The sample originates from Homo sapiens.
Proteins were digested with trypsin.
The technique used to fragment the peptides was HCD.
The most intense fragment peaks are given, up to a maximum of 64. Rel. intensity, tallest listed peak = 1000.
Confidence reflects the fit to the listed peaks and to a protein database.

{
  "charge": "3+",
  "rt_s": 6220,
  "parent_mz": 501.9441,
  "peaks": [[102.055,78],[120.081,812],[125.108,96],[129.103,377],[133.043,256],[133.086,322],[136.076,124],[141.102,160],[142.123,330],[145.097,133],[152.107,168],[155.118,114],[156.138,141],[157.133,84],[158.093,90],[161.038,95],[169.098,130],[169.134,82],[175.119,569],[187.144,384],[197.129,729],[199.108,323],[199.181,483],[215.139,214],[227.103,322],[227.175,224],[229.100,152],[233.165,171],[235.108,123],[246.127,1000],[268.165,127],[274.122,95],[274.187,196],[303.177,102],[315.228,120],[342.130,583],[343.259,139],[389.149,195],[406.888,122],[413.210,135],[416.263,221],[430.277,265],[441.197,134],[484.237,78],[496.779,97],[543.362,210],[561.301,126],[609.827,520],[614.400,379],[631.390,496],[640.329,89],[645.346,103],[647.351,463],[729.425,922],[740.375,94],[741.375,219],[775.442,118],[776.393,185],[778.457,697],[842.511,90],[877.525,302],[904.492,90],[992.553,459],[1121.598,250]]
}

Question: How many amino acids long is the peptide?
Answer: 13 residues.

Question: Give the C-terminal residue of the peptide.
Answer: Arginine [R].

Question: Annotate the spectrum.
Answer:
102.055 imm(E)
120.081 imm(F)
158.093 y1-NH3
175.119 y1
187.144 a2
197.129 b2-H2O
215.139 b2
268.165 b3-H2O
303.177 y2
342.130 int(PED)
406.888 y10+++
416.263 y3
441.197 int(PEDV)
496.779 y8++
561.301 y9++
609.827 y10++
631.390 y5
645.346 y11++
778.457 y6
877.525 y7
992.553 y8
1121.598 y9

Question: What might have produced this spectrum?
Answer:
- LTAPEDVFSKLQR | confident